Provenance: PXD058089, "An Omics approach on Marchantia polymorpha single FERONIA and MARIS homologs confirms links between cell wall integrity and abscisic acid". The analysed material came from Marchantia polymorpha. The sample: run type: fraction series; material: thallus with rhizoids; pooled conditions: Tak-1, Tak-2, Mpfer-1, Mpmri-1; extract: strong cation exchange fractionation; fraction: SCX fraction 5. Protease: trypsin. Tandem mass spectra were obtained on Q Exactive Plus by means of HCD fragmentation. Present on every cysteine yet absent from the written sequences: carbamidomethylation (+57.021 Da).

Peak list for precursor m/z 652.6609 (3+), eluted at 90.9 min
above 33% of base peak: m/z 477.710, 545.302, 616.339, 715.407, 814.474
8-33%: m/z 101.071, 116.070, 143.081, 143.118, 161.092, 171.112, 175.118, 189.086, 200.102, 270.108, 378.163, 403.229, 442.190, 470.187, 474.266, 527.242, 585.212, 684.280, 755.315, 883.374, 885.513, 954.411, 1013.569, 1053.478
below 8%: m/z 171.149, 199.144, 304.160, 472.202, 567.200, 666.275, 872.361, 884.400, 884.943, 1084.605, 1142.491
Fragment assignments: 175.118 [y1 +R] | 304.160 [y2 +E] | 403.229 [y3 +V] | 474.266 [y4 +A] | 545.302 [y5 +A] | 616.339 [y6 +A] | 715.407 [y7 +V] | 814.474 [y8 +V] | 885.513 [y9 +A] | 1013.569 [y10 +Q] | 1084.605 [y11 +A] | 189.086 [b2 +ST] | 872.361 [b9] | 1142.491 [b12 +AQA] | 161.092 [a2] | 143.081 [int. AA] | 143.118 [int. VA-CO] | 171.112 [int. VA] | 171.149 [int. VV-CO] | 199.144 [int. VV] | 200.102 [int. AQ] | 270.108 [int. PGD] | 470.187 [int. PGDAE] | 585.212 [int. PGDAED] | 101.071 [Imm-Q]
Best hit: STPGDAEDVAQAVVAAAVER
How sure: firm, 99%
Modifications: none; Formula: C81H134N24O32; Precursor mass error: +0.6 ppm; Intensity explained: 72%; Backbone bonds with an ion: 12 of 19; Precursor neutral mass: 1954.961 Da; Order not shown by the fragments: S1-T2, P3-V9